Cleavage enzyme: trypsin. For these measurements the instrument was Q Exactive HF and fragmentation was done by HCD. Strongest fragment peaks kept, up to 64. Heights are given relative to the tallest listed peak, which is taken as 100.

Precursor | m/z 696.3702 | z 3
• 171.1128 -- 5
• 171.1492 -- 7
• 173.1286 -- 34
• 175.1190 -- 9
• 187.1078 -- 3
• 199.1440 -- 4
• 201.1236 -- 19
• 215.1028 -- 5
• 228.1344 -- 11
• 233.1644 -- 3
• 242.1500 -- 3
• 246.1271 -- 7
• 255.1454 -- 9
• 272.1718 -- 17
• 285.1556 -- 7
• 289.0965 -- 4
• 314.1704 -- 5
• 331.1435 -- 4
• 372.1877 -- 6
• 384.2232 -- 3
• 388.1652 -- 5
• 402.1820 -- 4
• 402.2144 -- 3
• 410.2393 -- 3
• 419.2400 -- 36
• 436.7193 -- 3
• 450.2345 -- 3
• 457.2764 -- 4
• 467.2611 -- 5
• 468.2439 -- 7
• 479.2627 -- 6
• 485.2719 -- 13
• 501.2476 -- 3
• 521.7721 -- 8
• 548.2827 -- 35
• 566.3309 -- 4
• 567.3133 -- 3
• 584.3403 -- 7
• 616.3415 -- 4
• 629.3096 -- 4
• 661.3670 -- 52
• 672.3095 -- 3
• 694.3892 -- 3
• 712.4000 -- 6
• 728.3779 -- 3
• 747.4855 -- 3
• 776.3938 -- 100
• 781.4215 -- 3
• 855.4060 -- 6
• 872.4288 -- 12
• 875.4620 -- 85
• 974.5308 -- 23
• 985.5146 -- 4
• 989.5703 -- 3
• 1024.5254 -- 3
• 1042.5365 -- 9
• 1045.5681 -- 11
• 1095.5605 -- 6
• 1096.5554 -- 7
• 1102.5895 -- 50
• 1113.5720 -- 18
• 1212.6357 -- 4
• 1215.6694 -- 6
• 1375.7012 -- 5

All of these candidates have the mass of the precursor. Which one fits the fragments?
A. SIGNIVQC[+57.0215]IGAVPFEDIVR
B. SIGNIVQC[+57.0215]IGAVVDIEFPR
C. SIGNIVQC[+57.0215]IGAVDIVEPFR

Candidate B, SIGNIVQC[+57.0215]IGAVVDIEFPR. Tally of matched b and y ions: 17 for A, 22 for B and 19 for C.

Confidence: 0.99
Ions assigned: 776.39 (y6) | 875.46 (y7) | 661.37 (y5) | 1102.59 (y10) | 419.24 (y3) | 548.28 (y4) | 173.13 (a2) | 974.53 (y8) | 201.12 (b2) | 1113.57 (b11) | 272.17 (y2) | 485.27 (b5) | 872.43 (b8) | 228.13 (internal-NI) | 1045.57 (y9) | 255.15 (y2-NH3) | 1042.54 (b10) | 175.12 (y1) | 1096.56 (b11-NH3) | 285.16 (internal-IGN) | 468.24 (b5-NH3) | 171.15 (internal-VV-CO) | 584.34 (b6) | 1095.56 (b11-H2O) | 712.40 (b7) | 372.19 (b4) | 1215.67 (y11) | 855.41 (b8-NH3) | 467.26 (b5-H2O) | 215.10 (internal-VD) | 314.17 (internal-VVD) | 388.17 (internal-VQC[+57.0215]) | 171.11 (internal-IG) | 1375.70 (y12) | 985.51 (b9) | 199.14 (internal-VV) | 566.33 (b6-H2O) | 402.18 (internal-QC[+57.0215]I) | 331.14 (internal-C[+57.0215]IG) | 1212.64 (b12) | 457.28 (a5) | 289.10 (internal-QC[+57.0215]) | 567.31 (b6-NH3) | 501.25 (internal-IVQC[+57.0215]) | 1024.53 (b10-H2O) | 242.15 (internal-IGA) | 694.39 (b7-H2O) | 187.11 (internal-VD-CO) | 384.22 (internal-GNIV) | 402.21 (y3-NH3)